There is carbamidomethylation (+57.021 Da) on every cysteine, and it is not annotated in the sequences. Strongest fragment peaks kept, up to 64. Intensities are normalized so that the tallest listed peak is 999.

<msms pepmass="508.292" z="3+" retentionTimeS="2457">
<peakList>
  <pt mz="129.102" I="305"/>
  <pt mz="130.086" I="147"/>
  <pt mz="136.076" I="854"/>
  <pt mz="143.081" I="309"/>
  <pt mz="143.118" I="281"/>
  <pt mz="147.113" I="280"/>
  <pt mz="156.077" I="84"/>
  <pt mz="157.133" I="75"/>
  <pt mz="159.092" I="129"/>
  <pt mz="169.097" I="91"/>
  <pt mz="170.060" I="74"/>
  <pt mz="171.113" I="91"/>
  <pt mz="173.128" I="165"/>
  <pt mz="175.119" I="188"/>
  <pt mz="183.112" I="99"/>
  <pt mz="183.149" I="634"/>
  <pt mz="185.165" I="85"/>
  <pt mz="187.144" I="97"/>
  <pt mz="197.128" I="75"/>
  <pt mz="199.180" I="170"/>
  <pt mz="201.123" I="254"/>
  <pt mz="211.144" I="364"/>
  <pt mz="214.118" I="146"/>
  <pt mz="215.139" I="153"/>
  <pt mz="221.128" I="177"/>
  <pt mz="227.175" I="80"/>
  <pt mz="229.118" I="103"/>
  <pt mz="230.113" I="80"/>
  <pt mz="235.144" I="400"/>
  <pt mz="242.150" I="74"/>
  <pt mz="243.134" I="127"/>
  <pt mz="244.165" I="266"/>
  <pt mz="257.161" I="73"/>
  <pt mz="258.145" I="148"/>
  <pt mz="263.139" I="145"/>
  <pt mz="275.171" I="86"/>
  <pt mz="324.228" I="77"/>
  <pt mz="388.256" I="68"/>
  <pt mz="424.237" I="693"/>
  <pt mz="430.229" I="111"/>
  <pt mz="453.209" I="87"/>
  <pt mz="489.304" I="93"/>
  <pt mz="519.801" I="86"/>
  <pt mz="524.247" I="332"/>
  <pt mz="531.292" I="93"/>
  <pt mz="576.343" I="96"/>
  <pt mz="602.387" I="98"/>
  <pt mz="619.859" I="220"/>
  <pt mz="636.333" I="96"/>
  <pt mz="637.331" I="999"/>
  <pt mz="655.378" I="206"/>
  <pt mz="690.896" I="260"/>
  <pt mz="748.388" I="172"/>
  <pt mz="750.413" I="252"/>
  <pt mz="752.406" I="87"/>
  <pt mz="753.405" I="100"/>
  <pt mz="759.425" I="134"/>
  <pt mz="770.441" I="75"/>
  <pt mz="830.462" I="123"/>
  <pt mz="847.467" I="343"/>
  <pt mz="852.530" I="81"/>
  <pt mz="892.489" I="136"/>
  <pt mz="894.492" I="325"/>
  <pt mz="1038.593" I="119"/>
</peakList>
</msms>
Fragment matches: b2+ = 143.081; y1-H2O+ = 129.102; y1+ = 147.113; y13++ = 690.896; y11++ = 619.859; y12++ = 655.378; y2-NH3+ = 258.145; y1-NH3+ = 130.086; b3+ = 214.118; y9+ = 1038.593; y5+ = 602.387; y10++ = 576.343; y4+ = 489.304; y9++ = 519.801; y2+ = 275.171; y7+ = 852.530; y2-H2O+ = 257.161; y3+ = 388.256
Matches:
* AAAASLGEHILTLQK | near certain
Modifications: none
Formula: C67H115N19O21
Theoretical neutral mass: 1521.8515 Da
Intensity explained: 23%
Cleavages seen: 11 of 14
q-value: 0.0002
Observed mass: 1521.854 Da

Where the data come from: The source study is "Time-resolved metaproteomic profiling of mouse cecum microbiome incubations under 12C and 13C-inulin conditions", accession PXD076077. Digestion protease: trypsin. Fragment spectra were generated by HCD and measured on Orbitrap Fusion.